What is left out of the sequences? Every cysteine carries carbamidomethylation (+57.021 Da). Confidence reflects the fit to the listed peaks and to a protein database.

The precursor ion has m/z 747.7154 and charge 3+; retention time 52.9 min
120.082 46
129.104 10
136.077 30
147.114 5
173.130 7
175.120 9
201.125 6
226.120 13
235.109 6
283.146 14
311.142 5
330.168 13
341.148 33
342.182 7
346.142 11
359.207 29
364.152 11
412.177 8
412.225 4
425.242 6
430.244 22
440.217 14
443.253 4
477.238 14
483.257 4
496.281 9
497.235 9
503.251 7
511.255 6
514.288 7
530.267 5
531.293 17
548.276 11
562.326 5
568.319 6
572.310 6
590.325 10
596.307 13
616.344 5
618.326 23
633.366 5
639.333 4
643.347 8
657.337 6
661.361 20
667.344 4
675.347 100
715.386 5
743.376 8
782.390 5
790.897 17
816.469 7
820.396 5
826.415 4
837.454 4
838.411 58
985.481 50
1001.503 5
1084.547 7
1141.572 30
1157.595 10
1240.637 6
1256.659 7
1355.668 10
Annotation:
175.120: y1 +R
359.207: y3 +PS
430.244: y4 +A
531.293: y5 +T
618.326: y6 +S
675.347: y7 +G
838.411: y8 +Y
985.481: y9 +F
1084.547: y10 +V
1141.572: y11 +G
1240.637: y12 +V
1355.668: y13 +D
790.897: y15^2 +PQ
826.415: y16^2 +A
235.109: b2 +FS
364.152: b3 +E
477.238: b4 +L
590.325: b5 +L
661.361: b6 +A
1001.503: b9 +PQD
1157.595: b11 +VG
1256.659: b12 +V
342.182: y3-NH3
657.337: y7-H2O
820.396: y8-H2O
346.142: b3-H2O
572.310: b5-H2O
643.347: b6-H2O
562.326: a5
633.366: a6
226.120: int(PQ)
283.146: int(FY-CO)
311.142: int(FY)
330.168: int(SEL)
341.148: int(PQD)
440.217: int(PQDV)
443.253: int(SELL)
596.307: int(PQDVGV)
120.082: F immonium
136.077: Y immonium
Candidate sequences:
* FSELLAPQDVGVFYGSTAPSR | firm, 99%
Calculated monoisotopic mass: 2240.1113 Da; Precursor error: +5.8 ppm; From protein: Period circadian protein homolog 1 (PER1, O15534); Species: Homo sapiens; Precursor neutral mass: 2240.124 Da; Order not shown by the fragments: F1-S2, P7-Q8, P19-S20

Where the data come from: The sample was prepared from Homo sapiens. The sample was digested using trypsin. Method used for fragmentation: HCD.